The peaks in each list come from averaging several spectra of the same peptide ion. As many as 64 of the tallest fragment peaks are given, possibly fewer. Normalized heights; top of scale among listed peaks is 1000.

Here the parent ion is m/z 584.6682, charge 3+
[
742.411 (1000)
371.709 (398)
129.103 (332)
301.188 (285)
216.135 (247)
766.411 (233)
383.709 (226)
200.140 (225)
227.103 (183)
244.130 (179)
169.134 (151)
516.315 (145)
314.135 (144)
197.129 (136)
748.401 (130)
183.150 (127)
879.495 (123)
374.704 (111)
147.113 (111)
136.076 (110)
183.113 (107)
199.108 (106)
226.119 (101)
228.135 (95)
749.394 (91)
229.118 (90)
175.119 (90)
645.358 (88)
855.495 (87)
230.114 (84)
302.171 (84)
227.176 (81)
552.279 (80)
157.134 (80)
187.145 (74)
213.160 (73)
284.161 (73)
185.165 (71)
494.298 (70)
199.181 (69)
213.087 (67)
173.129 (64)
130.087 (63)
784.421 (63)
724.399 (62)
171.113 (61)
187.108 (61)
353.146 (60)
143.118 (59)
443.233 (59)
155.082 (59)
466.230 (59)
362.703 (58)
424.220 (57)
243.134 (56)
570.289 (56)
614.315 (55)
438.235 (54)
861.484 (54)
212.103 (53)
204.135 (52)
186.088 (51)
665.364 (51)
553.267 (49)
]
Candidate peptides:
#1 QGSPLSLTLIPESKPGK - 0.99
PTMs: none
Elemental formula: C78H134N20O25
Monoisotopic mass: 1750.9829 Da
Explained intensity: 60%
Stretches of unproven order: Q1-G2, S3-S6, L7-T8, S13-K14
Labelled peaks: 742.411 y7 | 371.709 y7^2 | 129.103 y1-H2O | 301.188 y3 | 216.135 int SK | 766.411 b8-H2O | 227.103 int PE | 516.315 y5 | 314.135 int PES | 879.495 b9-H2O | 147.113 y1 | 199.108 int PE-CO | 645.358 y6 | 855.495 y8 | 302.171 int SLT | 227.176 int LI | 552.279 b6-H2O | 284.161 y3-NH3 | 199.181 int LI-CO | 130.087 y1-NH3 | 784.421 b8 | 724.399 y7-H2O | 187.108 y2-NH3 | 353.146 b4-NH3 | 155.082 int PG | 466.230 b5-NH3 | 362.703 y7-H2O^2 | 570.289 b6 | 204.135 y2 | 186.088 b2 | 665.364 b7-H2O | 553.267 b6-NH3

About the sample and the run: The sample is from Escherichia coli. Fragmentation method: HCD.